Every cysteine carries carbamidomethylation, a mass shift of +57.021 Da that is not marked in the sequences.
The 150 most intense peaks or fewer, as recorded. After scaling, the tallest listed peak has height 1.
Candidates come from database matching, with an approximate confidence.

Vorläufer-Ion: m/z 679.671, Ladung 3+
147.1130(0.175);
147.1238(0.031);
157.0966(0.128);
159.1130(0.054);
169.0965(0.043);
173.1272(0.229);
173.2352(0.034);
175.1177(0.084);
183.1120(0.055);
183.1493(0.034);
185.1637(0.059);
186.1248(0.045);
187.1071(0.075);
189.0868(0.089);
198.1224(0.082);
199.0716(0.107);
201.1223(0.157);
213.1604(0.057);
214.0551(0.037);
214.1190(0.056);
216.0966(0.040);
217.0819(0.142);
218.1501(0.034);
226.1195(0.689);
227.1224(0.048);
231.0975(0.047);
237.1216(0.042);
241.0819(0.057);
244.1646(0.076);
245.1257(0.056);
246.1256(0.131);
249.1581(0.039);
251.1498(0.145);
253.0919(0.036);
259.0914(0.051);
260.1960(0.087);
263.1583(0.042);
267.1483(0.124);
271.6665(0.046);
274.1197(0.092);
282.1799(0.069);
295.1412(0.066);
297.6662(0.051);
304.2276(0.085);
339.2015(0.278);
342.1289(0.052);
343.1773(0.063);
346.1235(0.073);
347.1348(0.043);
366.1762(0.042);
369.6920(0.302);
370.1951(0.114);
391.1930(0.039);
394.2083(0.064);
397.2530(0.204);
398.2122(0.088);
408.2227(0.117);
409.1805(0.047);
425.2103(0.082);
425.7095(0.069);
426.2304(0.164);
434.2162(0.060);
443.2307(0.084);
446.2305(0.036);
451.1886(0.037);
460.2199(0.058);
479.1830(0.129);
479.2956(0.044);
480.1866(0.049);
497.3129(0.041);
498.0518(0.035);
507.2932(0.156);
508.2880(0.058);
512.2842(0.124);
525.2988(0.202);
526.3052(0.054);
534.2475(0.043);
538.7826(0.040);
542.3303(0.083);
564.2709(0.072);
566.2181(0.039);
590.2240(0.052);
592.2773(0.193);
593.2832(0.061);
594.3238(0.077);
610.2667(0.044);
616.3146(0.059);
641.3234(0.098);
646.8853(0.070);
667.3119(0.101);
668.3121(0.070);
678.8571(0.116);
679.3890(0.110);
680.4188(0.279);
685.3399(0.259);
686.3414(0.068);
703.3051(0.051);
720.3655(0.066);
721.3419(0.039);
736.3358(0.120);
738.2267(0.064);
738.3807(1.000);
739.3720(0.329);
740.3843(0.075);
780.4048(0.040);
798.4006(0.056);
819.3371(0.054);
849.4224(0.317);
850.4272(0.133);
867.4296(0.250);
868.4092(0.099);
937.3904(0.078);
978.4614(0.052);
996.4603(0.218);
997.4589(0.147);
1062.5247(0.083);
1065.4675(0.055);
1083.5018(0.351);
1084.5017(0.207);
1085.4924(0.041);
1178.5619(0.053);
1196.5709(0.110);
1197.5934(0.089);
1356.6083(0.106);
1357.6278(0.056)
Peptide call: GVPQLSVCLSEEPEDHIK
Estimated confidence: 99%
Molecular formula: C87H141N23O31S | Share of listed intensity explained: 41% | Protein match: Sperm-associated antigen 6 (SPAG6, O75602) | Protein's organism: Homo sapiens | Observed mass: 2035.991 Da
Matched peaks:
ion	m/z
y1	147.1130
b2	157.0966
y2	260.1960
PQL internal	339.2015
PED internal	342.1289
SEE internal	346.1235
SVC internal	347.1348
DHI internal	366.1762
y6(2+)	369.6920
y6(2+) 13C	370.1951
y3	397.2530
y7-18(2+)	425.2103
y7-18(2+) 13C	425.7095
y7(2+)	434.2162
LSVC internal	460.2199
y4	512.2842
PQLSV internal	525.2988
PQLSV internal 13C	526.3052
y5	641.3234
y6-18	720.3655
y6-17	721.3419
y6	738.3807
y7-18	849.4224
y7-18 13C	850.4272
y7	867.4296
y8-18	978.4614
y8	996.4603
y8 13C	997.4589
y9-18	1065.4675
y9	1083.5018
y9 13C	1084.5017
y10-18	1178.5619
y10	1196.5709
y11	1356.6083

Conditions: Sample source (organism): Homo sapiens. The study compares the proteome of whole ejaculate with the proteomes of seminal plasma and spermatozoa separated from the same ejaculate. The aim is to judge whether ejaculate can serve as a simple specimen for protein markers of male fertility. Semen came from three healthy normozoospermic fertile donors; each fraction was measured by label-free shotgun proteomics with technical replicate injections. Experimental condition: material: spermatozoa; clinical group: healthy normozoospermic fertile. The sample was digested using trypsin. The instrument in this experiment was Q Exactive HF.